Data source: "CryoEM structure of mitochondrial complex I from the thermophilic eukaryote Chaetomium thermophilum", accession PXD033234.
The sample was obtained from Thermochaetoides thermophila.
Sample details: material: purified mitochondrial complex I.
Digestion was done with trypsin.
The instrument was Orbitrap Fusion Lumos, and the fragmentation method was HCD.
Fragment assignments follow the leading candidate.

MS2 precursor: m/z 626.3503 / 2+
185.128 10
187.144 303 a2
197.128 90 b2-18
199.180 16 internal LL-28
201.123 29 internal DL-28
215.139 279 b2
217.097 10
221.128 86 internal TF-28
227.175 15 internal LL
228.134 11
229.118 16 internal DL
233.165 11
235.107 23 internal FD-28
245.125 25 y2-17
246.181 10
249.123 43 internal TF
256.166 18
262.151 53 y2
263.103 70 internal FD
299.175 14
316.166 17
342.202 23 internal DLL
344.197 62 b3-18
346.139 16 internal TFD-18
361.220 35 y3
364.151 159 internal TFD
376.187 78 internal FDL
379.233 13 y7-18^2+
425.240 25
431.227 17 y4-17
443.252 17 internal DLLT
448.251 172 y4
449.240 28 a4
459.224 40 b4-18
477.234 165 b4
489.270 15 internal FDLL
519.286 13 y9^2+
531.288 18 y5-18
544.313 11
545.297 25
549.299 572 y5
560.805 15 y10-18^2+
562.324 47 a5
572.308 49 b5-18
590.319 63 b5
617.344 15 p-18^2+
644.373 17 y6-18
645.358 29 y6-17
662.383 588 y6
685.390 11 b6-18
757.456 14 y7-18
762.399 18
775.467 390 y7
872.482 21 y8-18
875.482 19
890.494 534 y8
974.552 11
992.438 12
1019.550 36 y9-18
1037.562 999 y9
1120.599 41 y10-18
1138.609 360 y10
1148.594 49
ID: ITFDLLTSVSR
Confidence: firm
Modified residues: none | Chemical formula: C56H94N14O18 | Calculated monoisotopic mass: 1250.6871 Da | Error: -0.8 ppm | Bonds covered: 9 of 10 | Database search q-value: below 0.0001 | Stretches of unproven order: S10-R11